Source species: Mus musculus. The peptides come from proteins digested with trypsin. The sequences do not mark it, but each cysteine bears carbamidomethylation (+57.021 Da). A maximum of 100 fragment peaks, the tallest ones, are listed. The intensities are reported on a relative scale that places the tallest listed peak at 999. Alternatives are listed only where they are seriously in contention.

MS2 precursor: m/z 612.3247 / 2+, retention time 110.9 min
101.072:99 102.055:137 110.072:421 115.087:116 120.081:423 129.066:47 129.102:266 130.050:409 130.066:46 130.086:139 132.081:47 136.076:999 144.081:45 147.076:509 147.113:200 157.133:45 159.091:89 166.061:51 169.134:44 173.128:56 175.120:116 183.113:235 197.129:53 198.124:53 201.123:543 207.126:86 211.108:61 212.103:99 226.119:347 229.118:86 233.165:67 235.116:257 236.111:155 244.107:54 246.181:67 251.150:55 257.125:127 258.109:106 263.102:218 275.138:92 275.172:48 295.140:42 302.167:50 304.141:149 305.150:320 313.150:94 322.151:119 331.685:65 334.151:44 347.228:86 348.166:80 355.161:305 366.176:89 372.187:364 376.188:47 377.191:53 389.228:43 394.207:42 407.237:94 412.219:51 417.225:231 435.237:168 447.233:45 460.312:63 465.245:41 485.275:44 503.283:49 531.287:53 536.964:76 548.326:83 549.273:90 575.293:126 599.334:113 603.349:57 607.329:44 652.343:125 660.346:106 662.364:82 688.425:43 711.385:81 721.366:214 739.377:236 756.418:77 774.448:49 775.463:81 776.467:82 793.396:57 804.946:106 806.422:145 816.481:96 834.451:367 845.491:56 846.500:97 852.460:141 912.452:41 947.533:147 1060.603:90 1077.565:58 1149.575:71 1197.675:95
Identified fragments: immonium Q (101.07) | immonium H (110.07) | y1-H2O (129.07) | y1-NH3 (130.05) | immonium Y (136.08) | y1 (147.08) | y2-H2O (257.13) | y2-NH3 (258.11) | y2 (275.14) | internal PHS-H2O (304.14) | b2 (305.15) | internal PHS (322.15) | y3-NH3 (355.16) | y3 (372.19) | internal LPHS (435.24) | y4 (485.28) | b5 (652.34) | internal PHSLPQ (660.35) | a6 (711.39) | b6-H2O (721.37) | b6 (739.38) | y7 (806.42) | b7-H2O (834.45) | b7 (852.46) | b9 (1077.57)
Proposed peptides:
#1 [+27.9949]-IYLPHSLPQQ (80%)
Neutral mass: 1222.635 Da